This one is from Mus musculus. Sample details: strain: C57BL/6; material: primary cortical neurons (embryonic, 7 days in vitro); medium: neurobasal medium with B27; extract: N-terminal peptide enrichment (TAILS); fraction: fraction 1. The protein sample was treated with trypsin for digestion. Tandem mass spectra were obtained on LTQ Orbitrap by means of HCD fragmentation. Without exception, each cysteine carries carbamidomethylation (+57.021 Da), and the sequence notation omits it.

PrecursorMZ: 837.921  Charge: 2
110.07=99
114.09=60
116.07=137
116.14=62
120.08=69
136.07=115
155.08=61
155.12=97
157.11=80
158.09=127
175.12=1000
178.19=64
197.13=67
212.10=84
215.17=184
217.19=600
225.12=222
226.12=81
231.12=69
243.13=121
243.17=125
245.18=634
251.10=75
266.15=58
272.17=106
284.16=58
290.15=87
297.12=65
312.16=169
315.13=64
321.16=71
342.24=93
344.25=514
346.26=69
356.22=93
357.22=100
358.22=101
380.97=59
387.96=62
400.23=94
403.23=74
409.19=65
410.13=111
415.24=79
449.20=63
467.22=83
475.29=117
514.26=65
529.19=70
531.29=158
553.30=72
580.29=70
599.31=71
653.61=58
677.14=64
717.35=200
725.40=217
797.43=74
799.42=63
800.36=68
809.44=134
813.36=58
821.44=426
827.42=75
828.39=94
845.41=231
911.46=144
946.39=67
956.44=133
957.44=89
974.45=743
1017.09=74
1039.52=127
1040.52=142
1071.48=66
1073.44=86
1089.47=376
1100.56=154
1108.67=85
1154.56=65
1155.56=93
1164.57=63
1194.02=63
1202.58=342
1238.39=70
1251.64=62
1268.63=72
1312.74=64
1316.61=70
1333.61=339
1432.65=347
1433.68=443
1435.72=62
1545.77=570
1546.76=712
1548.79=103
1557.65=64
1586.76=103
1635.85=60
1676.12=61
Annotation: 175.12 is y1 +R, 290.15 is y2 +D, 403.23 is y3 +L, 531.29 is y4 +Q, 717.35 is y6 +GE, 845.41 is y7 +Q, 974.45 is y8 +E, 1089.47 is y9 +D, 1202.58 is y10 +L, 1333.61 is y11 +M, 1432.65 is y12 +V, 1545.77 is y13 +L, 243.17 is b2 +(me2)-TL, 342.24 is b3 +V, 157.11 is y1-H2O, 158.09 is y1-NH3, 514.26 is y4-NH3, 828.39 is y7-NH3, 956.44 is y8-H2O, 957.44 is y8-NH3, 1071.48 is y9-H2O, 215.17 is a2, 297.12 is internal-EQG-H2O, 315.13 is internal-EQG, 1546.76 is y13 M+1
First choice: (me2)-TLVMLDEQGEQLDR
Reliability: 90%
Mods: dimethylation on the N-terminus | Calculated mass: 1673.8294 Da | Bond coverage: 12 of 13 | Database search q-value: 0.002